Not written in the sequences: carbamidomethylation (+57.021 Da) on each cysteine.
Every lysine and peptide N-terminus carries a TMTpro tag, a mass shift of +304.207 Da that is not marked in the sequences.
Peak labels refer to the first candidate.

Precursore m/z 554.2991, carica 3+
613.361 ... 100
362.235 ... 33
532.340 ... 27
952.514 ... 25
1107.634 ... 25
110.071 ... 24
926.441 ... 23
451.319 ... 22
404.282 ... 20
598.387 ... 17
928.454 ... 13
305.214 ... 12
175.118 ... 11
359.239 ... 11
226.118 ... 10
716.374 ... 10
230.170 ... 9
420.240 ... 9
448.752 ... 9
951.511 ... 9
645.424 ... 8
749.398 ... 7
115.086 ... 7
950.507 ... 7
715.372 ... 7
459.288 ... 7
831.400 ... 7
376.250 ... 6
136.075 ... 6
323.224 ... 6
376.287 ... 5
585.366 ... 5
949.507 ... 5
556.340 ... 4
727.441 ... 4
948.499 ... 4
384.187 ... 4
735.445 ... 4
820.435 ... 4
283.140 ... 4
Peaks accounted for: 451.32 y1 +K; 598.39 y2 +F; 735.45 y3 +H; 420.24 b1 +D; 926.44 b5; 110.07 imm. H; 136.08 imm. Y; 305.21 tag ion
Top hit: DLYDDHFK - confident
Mods: only the fixed ones
Molecular formula: C64[13C]14H115N13[15N]4O22
Share of listed intensity explained: 22%
Backbone bonds with an ion: 4 of 7
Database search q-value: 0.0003
Measured neutral mass: 1659.875 Da
Residues whose order the peaks leave open: L2-D5

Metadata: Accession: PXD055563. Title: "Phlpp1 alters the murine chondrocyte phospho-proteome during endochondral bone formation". The sample comes from Mus musculus. Sample conditions: material: chondrocytes; extract: total protein (unenriched); fraction: 10. Proteins were cut into peptides with trypsin. Spectrometer: Orbitrap Fusion Lumos.